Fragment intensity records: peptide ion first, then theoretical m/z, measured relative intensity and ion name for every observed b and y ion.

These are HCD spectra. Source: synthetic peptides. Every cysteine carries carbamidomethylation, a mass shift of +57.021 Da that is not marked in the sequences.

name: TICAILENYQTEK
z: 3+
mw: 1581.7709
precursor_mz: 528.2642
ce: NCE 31
Mz: [1024.49, 911.41, 782.37, 672.37, 668.33, 559.29, 446.21, 391.69, 377.20, 375.17, 334.67, 253.13, 215.14, 189.11, 147.11]
ab: [5.8, 28.4, 56.2, 3.6, 39.6, 22.0, 52.0, 0.5, 55.6, 52.0, 3.1, 2.2, 61.0, 2.5, 100.0]
annotation: ["y8", "y7", "y6", "b6", "y5", "b5", "b4", "y6^2+", "y3", "b3", "y5^2+", "y4^2+", "b2", "y3^2+", "y1"]

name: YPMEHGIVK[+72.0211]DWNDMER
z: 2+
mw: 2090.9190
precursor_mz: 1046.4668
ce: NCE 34
Mz: [1831.81, 1700.77, 1571.73, 1434.67, 1377.65, 1264.56, 1242.58, 1165.49, 1127.56, 965.38, 964.94, 927.44, 850.89, 850.35, 829.37, 828.37, 786.37, 715.29, 664.27, 658.27, 521.21, 435.20, 392.16, 261.12, 175.12]
ab: [6.2, 10.3, 31.9, 100.0, 23.1, 60.2, 9.6, 49.5, 6.3, 14.3, 27.8, 10.8, 5.4, 83.2, 6.6, 15.8, 21.9, 14.8, 8.5, 21.3, 16.7, 52.1, 8.7, 20.3, 42.8]
annotation: ["y14", "y13", "y12", "y11", "y10", "y9", "b10", "y8", "b9", "y7", "y15^2+", "b8", "y13^2+", "y6", "b13^2+", "b7", "y12^2+", "b6", "y5", "b5", "b4", "y3", "b3", "b2", "y1"]

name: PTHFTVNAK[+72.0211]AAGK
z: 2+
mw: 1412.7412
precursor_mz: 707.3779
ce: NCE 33
Mz: [1267.64, 1215.65, 1210.62, 1139.58, 1078.59, 1068.55, 931.52, 868.43, 830.47, 797.39, 731.40, 683.35, 658.85, 617.36, 608.33, 584.28, 570.30, 546.32, 534.78, 483.24, 346.21, 336.17, 275.17, 204.13, 199.11, 147.11]
ab: [6.9, 13.5, 5.1, 13.1, 100.0, 16.8, 91.4, 18.1, 26.1, 6.8, 34.8, 6.1, 16.3, 11.2, 81.0, 9.7, 4.0, 15.9, 5.7, 14.0, 35.8, 28.7, 35.2, 37.9, 3.7, 13.3]
annotation: ["b12", "y11", "b11", "b10", "y10", "b9", "y9", "b8", "y8", "b7", "y7", "b6", "y12^2+", "y6", "y11^2+", "b5", "b10^2+", "y5", "b9^2+", "b4", "y4", "b3", "y3", "y2", "b2", "y1"]

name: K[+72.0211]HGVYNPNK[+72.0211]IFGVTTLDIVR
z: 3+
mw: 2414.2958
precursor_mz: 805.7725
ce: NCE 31
Mz: [1499.76, 1433.84, 1295.67, 1233.72, 1182.59, 1120.64, 982.47, 973.57, 916.55, 868.43, 817.48, 799.92, 771.38, 721.88, 717.42, 716.43, 657.34, 648.34, 615.38, 591.80, 502.30, 494.27, 491.74, 434.72, 387.27, 338.18, 274.19, 175.12]
ab: [2.2, 3.5, 11.8, 19.9, 20.2, 76.3, 21.7, 64.6, 14.9, 4.1, 47.2, 3.8, 26.7, 2.7, 5.3, 8.2, 11.2, 2.3, 6.1, 100.0, 6.3, 3.3, 6.5, 1.8, 16.1, 34.6, 5.6, 12.5]
annotation: ["b12", "y12", "b10", "y11", "b9", "y10", "b8", "y9", "y8", "b7", "y7", "b13^2+", "b6", "b11^2+", "y12^2+", "y6", "b5", "b10^2+", "y5", "b9^2+", "y4", "b4", "b8^2+", "b7^2+", "y3", "b2", "y2", "y1"]

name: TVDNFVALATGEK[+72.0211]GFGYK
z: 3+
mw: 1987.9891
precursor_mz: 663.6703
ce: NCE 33
Mz: [1412.74, 1313.67, 1242.64, 1129.55, 1058.52, 957.47, 931.49, 900.45, 860.45, 771.40, 747.37, 738.37, 676.33, 577.26, 571.29, 529.76, 514.27, 479.24, 450.73, 430.19, 386.21, 367.20, 316.15, 310.18, 201.12, 147.11]
ab: [2.6, 17.9, 11.4, 50.5, 81.7, 100.0, 2.3, 26.7, 8.6, 61.8, 20.4, 5.2, 9.9, 30.9, 86.4, 15.7, 24.4, 6.9, 1.7, 8.8, 6.8, 40.7, 6.5, 16.0, 40.3, 24.4]
annotation: ["y13", "y12", "y11", "y10", "y9", "y8", "b9", "y7", "b8", "y6", "b7", "b14^2+", "b6", "b5", "y5", "y9^2+", "y4", "y8^2+", "y7^2+", "b4", "y6^2+", "y3", "b3", "y2", "b2", "y1"]

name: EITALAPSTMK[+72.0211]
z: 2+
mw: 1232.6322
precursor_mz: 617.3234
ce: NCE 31
Mz: [1015.51, 991.51, 890.47, 819.43, 783.42, 706.34, 696.39, 635.31, 599.34, 538.25, 528.30, 496.26, 451.22, 415.22, 350.17, 344.18, 243.13, 219.13]
ab: [2.7, 1.4, 0.9, 2.9, 1.7, 42.7, 1.6, 78.0, 55.1, 3.5, 6.1, 0.3, 31.2, 24.8, 63.2, 18.2, 36.0, 100.0]
annotation: ["b10", "y9", "y8", "y7", "b8", "y6", "b7", "y5", "b6", "y4", "b5", "y9^2+", "y3", "b4", "y2", "b3", "b2", "y1"]

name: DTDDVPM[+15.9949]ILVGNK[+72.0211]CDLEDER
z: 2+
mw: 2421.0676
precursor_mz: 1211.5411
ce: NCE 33
Mz: [661.32, 447.14, 304.16, 217.08, 175.12]
ab: [28.3, 54.9, 100.0, 42.1, 44.4]
annotation: ["y5", "b4", "y2", "b2", "y1"]

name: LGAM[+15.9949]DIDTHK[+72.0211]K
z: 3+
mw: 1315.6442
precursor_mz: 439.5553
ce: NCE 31
Mz: [1075.51, 928.47, 833.37, 813.45, 732.32, 700.36, 602.29, 585.34, 573.78, 538.26, 504.21, 484.29, 464.74, 407.23, 389.19, 350.68, 347.23, 293.17, 242.65, 242.15, 174.12, 171.11, 147.11]
ab: [15.0, 51.2, 1.3, 40.4, 0.9, 81.8, 100.0, 38.6, 41.3, 68.4, 25.7, 19.8, 26.6, 35.9, 4.4, 14.7, 44.0, 42.1, 13.6, 12.4, 2.0, 51.2, 34.3]
annotation: ["y8", "y7", "b8", "y6", "b7", "y5", "y10^2+", "y4", "y9^2+", "y8^2+", "b5", "y3", "y7^2+", "y6^2+", "b4", "y5^2+", "y2", "y4^2+", "y3^2+", "b3", "y2^2+", "b2", "y1"]